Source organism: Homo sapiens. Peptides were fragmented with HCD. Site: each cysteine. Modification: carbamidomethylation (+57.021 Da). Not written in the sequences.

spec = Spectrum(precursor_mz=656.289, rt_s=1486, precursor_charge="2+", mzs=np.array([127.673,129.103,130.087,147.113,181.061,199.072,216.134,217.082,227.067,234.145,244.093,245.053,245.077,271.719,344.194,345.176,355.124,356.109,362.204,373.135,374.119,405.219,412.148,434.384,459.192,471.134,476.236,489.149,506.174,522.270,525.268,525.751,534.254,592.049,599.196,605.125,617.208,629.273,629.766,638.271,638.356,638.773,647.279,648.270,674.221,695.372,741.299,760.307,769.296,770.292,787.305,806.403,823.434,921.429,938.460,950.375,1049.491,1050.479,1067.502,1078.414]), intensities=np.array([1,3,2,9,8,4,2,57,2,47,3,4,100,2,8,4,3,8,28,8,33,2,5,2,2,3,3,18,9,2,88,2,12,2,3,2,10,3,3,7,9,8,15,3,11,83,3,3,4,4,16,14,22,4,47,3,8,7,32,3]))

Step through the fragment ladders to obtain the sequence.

With a charge of 2+, the precursor at m/z 656.289 amounts to 1310.563 Da as a neutral molecule.

The y ladder begins at 19.018 (water plus a proton) and is read from the C-terminus:
y1 147.113: +128.095 = K
y2 234.145: +87.032 = S
y3 362.204: +128.059 = Q
y4 525.268: +163.064 = Y
y5 638.356: +113.088 = L/I
y6 695.372: +57.016 = G
y7 823.434: +128.062 = Q
y8 938.460: +115.026 = D
y9 1067.502: +129.042 = E
Delta (MH+ - last y): 244.07 = a gap consistent with D + E, or M(+15.99) + P

b-ion ladder, read starting at the N-terminus, from a single proton (1.007):
b2 245.077: +244.070 = a gap consistent with D + E, or M(+15.99) + P
b3 374.119: +129.042 = E
b4 489.149: +115.030 = D
b5 617.208: +128.059 = Q
b6 674.221: +57.013 = G
b7 787.305: +113.084 = L/I
b8 950.375: +163.070 = Y
Subtracting water and the last b ion from MH+: 343.19 = a gap, not read here

Putting the steps together: [244.070]EDQGLYQSK. This is not a full sequence. I and L are not distinguished.

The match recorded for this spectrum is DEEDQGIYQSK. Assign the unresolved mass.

- DE: calculated 244.070, observed 244.070
Total: 1310.563 Da calculated, 1310.563 Da from the precursor.

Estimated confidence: secure
Marked peaks:
* 147.113 = y1 +K
* 234.145 = y2 +S
* 362.204 = y3 +Q
* 525.268 = y4 +Y
* 638.356 = y5 +I
* 695.372 = y6 +G
* 823.434 = y7 +Q
* 938.460 = y8 +D
* 1067.502 = y9 +E
* 534.254 = y9++
* 245.077 = b2 +DE
* 374.119 = b3 +E
* 489.149 = b4 +D
* 617.208 = b5 +Q
* 674.221 = b6 +G
* 787.305 = b7 +I
* 950.375 = b8 +Y
* 129.103 = y1-H2O
* 130.087 = y1-NH3
* 216.134 = y2-H2O
* 344.194 = y3-H2O
* 345.176 = y3-NH3
* 806.403 = y7-NH3
* 921.429 = y8-NH3
* 1049.491 = y9-H2O
* 1050.479 = y9-NH3
* 227.067 = b2-H2O
* 356.109 = b3-H2O
* 471.134 = b4-H2O
* 599.196 = b5-H2O
* 769.296 = b7-H2O
* 770.292 = b7-NH3
* 217.082 = a2
* 647.279 = precursor-H2O++
* 244.093 = internal DQ
* 355.124 = internal EDQ-H2O
* 373.135 = internal EDQ